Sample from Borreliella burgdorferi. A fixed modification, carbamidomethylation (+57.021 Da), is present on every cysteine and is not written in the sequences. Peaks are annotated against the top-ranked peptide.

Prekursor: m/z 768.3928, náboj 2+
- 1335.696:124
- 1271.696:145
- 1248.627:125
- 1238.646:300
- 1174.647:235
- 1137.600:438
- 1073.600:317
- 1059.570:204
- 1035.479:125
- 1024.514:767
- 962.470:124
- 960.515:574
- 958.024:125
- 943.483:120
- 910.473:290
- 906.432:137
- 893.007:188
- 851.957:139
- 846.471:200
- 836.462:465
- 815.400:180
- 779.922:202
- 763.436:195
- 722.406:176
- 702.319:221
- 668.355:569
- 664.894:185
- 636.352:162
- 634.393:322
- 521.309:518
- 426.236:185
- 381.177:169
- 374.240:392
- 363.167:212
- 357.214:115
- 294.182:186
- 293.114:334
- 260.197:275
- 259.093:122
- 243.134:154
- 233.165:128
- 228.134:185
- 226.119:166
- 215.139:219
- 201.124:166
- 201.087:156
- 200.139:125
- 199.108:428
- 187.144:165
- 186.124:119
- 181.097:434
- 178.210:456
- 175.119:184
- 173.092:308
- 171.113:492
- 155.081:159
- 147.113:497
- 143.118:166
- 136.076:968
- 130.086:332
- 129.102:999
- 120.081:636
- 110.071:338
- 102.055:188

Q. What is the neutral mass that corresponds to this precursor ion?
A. The m/z less the proton mass (1.00728), all multiplied by 2, is 1534.771 Da.

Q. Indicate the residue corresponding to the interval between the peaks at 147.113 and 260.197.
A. Taking the difference yields 113.084, in agreement with leucine or isoleucine (L/I), residue mass 113.084.

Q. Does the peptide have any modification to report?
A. Affirmative: oxidation on M7.

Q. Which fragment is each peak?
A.
a1: 102.055
Imm-F: 120.081
y1-H2O: 129.102
y1-NH3: 130.086
y1: 147.113
a2: 173.092
b2: 201.087
y2: 260.197
y3-NH3: 357.214
y3: 374.240
b4-H2O: 381.177
internal PTLN: 426.236
y4: 521.309
y5: 634.393
y11-CH4SO 2+: 636.352
y11 2+: 668.355
internal PTLNM(ox)E: 702.319
y6: 763.436
y7-CH4SO: 846.471
y7: 910.473
y8-CH4SO: 960.515
y8: 1024.514
y9-CH4SO: 1073.600
y9: 1137.600
y10-CH4SO: 1174.647
y10: 1238.646
y11-CH4SO: 1271.696
y11: 1335.696

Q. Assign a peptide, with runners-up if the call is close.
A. EAPTLNM(ox)EIFNLK (99%)

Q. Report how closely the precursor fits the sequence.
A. We calculate m/z 768.3923, so the error is +0.6 ppm.

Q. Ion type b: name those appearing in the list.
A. b2.